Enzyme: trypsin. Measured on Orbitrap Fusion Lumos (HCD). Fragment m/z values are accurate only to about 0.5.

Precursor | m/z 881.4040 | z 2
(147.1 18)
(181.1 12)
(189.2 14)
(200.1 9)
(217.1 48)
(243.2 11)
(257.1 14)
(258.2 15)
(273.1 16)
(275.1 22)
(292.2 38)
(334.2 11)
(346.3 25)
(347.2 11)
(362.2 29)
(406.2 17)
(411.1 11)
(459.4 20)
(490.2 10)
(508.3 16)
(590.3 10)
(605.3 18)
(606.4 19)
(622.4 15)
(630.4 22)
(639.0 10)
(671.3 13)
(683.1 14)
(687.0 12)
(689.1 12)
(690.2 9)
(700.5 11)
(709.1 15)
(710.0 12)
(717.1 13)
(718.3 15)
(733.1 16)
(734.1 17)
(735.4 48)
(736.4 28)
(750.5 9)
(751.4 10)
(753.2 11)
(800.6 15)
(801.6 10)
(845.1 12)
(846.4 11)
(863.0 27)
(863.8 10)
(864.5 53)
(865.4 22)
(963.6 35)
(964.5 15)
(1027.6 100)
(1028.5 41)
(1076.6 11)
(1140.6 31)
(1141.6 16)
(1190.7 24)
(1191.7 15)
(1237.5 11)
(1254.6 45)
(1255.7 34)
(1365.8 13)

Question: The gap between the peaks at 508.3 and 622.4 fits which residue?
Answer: Delta = 114.1; match: asparagine (N) (residue mass 114.0).

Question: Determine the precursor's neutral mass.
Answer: 1760.793 Da, from (m/z − 1.00728) × 2.

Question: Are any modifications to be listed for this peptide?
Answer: Yes, list oxidation on M10.

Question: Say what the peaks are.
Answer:
ion	m/z
y1	147.1
y2	275.1
y3	346.3
y4	459.4
y5	606.4
y7	864.5
y8	1027.6
y9	1140.6
y10	1254.6
b2	217.1
b4	508.3
b5	622.4
y2-H2O	257.1
y2-NH3	258.2
y7-H2O	846.4
b3-H2O	362.2
b4-H2O	490.2
b5-NH3	605.3
b6-NH3	718.3
a2	189.2
y6 or b6	735.4
y7 isotope	865.4
y8 isotope	1028.5
y9 isotope	1141.6
y10 isotope	1255.7

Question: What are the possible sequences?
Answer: DTYQNLYEEM(+15.99)LAQK, 99%

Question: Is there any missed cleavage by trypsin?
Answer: No.

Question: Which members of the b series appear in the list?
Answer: b2, b4 and b5.